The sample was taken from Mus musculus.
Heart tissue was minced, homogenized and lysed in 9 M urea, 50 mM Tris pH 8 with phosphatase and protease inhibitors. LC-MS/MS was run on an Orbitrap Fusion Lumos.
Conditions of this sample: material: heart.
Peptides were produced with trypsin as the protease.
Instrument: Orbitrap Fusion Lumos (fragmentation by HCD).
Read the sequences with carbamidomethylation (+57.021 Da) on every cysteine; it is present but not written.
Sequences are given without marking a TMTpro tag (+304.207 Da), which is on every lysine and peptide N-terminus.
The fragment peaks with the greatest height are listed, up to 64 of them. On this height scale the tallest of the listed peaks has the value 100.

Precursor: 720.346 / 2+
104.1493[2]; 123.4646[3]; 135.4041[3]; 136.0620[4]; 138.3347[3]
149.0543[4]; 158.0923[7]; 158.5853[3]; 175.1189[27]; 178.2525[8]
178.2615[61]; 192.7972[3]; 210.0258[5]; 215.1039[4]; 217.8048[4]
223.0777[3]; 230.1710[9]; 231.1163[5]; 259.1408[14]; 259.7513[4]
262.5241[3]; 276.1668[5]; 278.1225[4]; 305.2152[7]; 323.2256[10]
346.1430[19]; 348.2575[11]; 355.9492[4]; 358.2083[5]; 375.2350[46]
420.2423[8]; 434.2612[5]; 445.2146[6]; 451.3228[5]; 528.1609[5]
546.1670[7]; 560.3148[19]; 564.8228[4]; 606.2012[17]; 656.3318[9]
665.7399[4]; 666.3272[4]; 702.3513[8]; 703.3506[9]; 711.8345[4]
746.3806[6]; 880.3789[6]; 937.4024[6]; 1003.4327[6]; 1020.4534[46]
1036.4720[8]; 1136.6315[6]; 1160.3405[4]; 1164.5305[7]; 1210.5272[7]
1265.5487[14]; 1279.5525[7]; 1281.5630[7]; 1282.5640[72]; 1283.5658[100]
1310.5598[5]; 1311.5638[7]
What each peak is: 158.0923 is y1-NH3; 175.1189 is y1; 259.1408 is y2-NH3; 276.1668 is y2; 305.2152 is whole tag; 420.2423 is b1; 560.3148 is y5; 666.3272 is a3; 711.8345 is parent-NH3(2+); 746.3806 is y7; 880.3789 is b5; 937.4024 is b6; 1003.4327 is y9-NH3; 1020.4534 is y9; 1036.4720 is b7; 1164.5305 is b8
Proposed peptide: DNCGEGVQTR (confidence 0.99)
Chemical formula: C50[13C]7H95N17[15N]2O22S | Matched intensity: 25% | Backbone bonds with an ion: 7 of 9 | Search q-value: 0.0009 | Taxon: Mus musculus | Precursor neutral mass: 1438.677 Da | Residues whose order the peaks leave open: N2-C3, G4-E5